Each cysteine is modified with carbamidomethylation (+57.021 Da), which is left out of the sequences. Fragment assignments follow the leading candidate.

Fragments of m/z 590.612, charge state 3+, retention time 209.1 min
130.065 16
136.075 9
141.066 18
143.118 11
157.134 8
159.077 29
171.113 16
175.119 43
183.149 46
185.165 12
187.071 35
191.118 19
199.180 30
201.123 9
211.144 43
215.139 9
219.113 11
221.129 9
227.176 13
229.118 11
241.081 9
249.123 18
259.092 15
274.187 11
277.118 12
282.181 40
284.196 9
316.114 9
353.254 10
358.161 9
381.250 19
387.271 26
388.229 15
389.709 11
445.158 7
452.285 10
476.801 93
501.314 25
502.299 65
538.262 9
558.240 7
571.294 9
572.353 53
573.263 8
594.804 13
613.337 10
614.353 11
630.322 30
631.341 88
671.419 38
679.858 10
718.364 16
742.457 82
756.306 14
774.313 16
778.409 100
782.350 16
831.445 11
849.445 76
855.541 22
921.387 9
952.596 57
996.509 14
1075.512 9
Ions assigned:
y1 175.12
y2 274.19
y3 387.27
y4 502.30
y5 631.34
y6 778.41
y6++ 389.71
y7 849.45
y8 996.51
b2 187.07
b3 316.11
b4 445.16
b5 558.24
b7 774.31
b8 921.39
b7-H2O 756.31
a2 159.08
ELD internal 358.16
Leading candidate: GEEELDTFAFEDLVR [0.99]
Mods: none
Explained intensity: 37%

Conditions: Protease used: trypsin. Mass spectrometer Q Exactive, fragmentation HCD.